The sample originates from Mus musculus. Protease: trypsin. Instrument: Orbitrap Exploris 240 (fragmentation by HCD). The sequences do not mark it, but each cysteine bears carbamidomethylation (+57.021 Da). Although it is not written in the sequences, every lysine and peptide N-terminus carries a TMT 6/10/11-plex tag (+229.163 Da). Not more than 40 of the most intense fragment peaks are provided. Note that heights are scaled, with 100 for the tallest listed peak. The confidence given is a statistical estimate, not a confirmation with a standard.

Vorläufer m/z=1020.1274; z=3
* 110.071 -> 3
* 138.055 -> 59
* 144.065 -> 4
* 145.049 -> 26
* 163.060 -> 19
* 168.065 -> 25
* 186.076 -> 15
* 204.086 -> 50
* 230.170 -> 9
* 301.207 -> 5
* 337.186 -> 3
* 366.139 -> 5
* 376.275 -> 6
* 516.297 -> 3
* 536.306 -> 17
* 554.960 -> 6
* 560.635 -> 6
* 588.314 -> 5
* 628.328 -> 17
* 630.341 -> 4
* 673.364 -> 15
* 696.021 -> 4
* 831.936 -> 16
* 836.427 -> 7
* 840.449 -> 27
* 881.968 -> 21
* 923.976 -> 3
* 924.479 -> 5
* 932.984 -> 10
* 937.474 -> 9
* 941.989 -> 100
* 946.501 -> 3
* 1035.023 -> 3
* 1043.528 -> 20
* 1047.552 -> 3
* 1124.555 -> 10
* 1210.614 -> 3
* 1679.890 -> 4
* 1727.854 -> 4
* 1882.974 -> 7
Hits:
  ASQN[Glycan:HexNAc2Hex6]ITYHCK (0.90)
Bonds covered: 8 of 9
Precursor neutral mass: 3057.360 Da
Ion assignments:
110.071  Imm-H
138.055  HexNAc fragment
144.065  HexNAc fragment
168.065  HexNAc-2H2O
186.076  HexNAc-H2O
204.086  HexNAc
230.170  whole tag
301.207  b_1
337.186  y_3²⁺
366.139  HexHexNAc
376.275  y_1
516.297  b_3
536.306  y_2
560.635  Y0³⁺
628.328  Y1³⁺
630.341  b_4
673.364  y_3
696.021  Y2³⁺
836.427  y_4
840.449  Y0²⁺
937.474  y_5
941.989  Y1²⁺
1043.528  Y2²⁺
1124.555  Y3²⁺
1679.890  Y0
1882.974  Y1